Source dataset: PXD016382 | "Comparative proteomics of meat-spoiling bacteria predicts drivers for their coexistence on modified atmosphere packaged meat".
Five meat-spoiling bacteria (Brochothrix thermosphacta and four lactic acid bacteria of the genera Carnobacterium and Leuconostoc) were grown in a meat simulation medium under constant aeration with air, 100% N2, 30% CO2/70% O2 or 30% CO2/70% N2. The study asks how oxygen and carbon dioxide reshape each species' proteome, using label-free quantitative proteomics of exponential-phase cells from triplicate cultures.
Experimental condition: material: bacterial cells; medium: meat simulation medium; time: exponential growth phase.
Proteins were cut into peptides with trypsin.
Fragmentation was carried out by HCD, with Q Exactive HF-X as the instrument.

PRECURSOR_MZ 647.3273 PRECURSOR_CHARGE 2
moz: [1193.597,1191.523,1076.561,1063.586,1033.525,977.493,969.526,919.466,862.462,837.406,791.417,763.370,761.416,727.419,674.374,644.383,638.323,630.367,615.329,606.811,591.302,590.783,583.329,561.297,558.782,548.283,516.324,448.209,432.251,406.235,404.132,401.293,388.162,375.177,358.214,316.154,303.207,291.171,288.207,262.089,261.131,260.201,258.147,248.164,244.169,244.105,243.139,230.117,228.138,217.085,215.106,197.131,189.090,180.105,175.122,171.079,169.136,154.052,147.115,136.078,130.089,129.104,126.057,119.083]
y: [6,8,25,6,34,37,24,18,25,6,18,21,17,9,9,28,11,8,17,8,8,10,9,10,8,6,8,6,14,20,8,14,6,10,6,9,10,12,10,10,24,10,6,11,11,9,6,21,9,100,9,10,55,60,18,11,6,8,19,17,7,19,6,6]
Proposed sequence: IM(ox)NQM(ox)GADILR
Assignment confidence: 0.99
Alternatives: -
PTMs: oxidation on M2 and oxidation on M5
Molecular formula: C52H92N16O18S2
Error: +14.2 ppm
Intensity explained: 26%
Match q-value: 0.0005
Protein: Isoleucine--tRNA ligase (ileS, A0A1D2JR27)
Order not shown by the fragments: G6-A7
Assignments: {"175.122": "y1", "288.207": "y2", "401.293": "y3", "516.324": "y4", "644.383": "y6", "791.417": "y7", "1033.525": "y9", "590.783": "y10²⁺", "261.131": "b2", "375.177": "b3", "727.419": "y7-CH4SO", "969.526": "y9-CH4SO", "558.782": "y10-CH4SO²⁺", "197.131": "b2-CH4SO", "615.329": "precursor-CH4SO²⁺", "638.323": "precursor-H2O²⁺"}
Apparently also in the isolation window: SEVDTSIEEGVK (2+, m/z 646.82): y1 147.115, b2 217.085, y3 303.207, b3 316.154, y4 432.251, y5 561.297, y7 761.416, y8 862.462, y9 977.493, y10 1076.561